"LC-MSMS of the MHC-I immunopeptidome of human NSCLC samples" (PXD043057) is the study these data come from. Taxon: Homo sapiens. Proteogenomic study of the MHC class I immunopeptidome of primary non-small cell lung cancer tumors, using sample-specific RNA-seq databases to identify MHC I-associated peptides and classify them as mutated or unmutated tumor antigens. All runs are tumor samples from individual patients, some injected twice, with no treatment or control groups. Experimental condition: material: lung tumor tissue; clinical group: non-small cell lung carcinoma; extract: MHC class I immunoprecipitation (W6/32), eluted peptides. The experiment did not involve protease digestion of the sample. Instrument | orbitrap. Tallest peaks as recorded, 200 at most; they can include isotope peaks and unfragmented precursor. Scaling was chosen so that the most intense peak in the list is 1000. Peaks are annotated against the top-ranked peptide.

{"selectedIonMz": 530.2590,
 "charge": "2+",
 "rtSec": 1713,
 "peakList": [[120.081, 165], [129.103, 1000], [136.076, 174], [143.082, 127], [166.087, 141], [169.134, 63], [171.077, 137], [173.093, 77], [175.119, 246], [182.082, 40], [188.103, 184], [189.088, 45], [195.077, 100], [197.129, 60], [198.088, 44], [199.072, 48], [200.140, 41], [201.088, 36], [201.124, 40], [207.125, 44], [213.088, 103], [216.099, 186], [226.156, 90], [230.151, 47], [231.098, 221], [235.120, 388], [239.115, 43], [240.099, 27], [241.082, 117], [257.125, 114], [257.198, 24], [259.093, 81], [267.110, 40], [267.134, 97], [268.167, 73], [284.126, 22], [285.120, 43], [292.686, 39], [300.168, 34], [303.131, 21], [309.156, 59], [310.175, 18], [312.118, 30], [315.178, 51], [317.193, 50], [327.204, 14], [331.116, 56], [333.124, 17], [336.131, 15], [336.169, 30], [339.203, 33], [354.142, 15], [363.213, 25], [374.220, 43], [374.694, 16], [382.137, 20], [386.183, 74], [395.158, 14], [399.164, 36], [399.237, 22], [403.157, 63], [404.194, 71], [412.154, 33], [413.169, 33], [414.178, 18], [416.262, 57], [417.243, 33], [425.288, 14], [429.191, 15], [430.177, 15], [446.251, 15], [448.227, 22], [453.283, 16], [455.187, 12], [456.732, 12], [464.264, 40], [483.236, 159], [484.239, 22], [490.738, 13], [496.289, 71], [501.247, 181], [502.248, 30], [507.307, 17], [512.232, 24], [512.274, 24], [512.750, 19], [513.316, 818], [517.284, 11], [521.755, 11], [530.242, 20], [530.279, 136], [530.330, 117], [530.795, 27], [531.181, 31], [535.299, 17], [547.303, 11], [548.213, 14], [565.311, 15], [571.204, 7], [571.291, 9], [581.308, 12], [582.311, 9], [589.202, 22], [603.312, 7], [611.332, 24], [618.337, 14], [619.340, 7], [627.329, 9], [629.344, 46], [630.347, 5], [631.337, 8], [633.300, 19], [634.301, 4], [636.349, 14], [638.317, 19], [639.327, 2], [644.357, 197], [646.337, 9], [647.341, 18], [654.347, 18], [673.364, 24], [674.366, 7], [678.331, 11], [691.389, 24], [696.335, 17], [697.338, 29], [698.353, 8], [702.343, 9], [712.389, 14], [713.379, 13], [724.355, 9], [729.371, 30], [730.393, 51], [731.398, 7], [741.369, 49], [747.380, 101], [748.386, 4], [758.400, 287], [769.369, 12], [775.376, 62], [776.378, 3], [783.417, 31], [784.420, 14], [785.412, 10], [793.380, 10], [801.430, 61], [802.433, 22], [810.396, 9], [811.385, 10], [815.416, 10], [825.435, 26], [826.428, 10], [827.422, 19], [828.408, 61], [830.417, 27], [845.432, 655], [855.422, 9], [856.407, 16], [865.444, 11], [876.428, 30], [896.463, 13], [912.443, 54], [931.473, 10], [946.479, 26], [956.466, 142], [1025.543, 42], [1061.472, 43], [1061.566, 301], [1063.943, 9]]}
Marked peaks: 231.098 -> a2; 501.247 -> y4; 120.081 -> Imm-F; 483.236 -> y4-H2O; 166.087 -> y1; 241.082 -> b2-H2O; 267.134 -> y2; 259.093 -> b2; 386.183 -> y3-H2O; 404.194 -> y3; 775.376 -> b7-H2O; 801.430 -> y7; 315.178 -> y5^2; 730.393 -> y6; 629.344 -> y5; 413.169 -> b4-H2O; 783.417 -> y7-H2O; 876.428 -> b8-H2O; 312.118 -> b3-H2O; 502.248 -> y4 13C; 611.332 -> y5-H2O; 802.433 -> y7 13C; 484.239 -> y4-H2O 13C; 638.317 -> b6-H2O; 784.420 -> y7-H2O 13C; 456.732 -> y8-H2O^2; 793.380 -> b7; 731.398 -> y6 13C; 630.347 -> y5 13C; 776.378 -> b7-H2O 13C; 639.327 -> b6-H2O 13C
Assignment: EEATKPHTF (near certain, 99%)
Molecular formula: C47H70N12O16; Mass error: +0.2 ppm; Explained intensity: 18%; Backbone bonds with an ion: 7 of 8; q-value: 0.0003; Protein's organism: Homo sapiens; Precursor neutral mass: 1058.503 Da
Looks chimeric with: NTSNMPVAAR (2+), giving 175.119 -> y1; 216.099 -> b2; 303.131 -> b3; 317.193 -> y3; 416.262 -> y4; 513.316 -> y5; 548.213 -> b5; 644.357 -> y6; 758.400 -> y7; 845.432 -> y8; 946.479 -> y9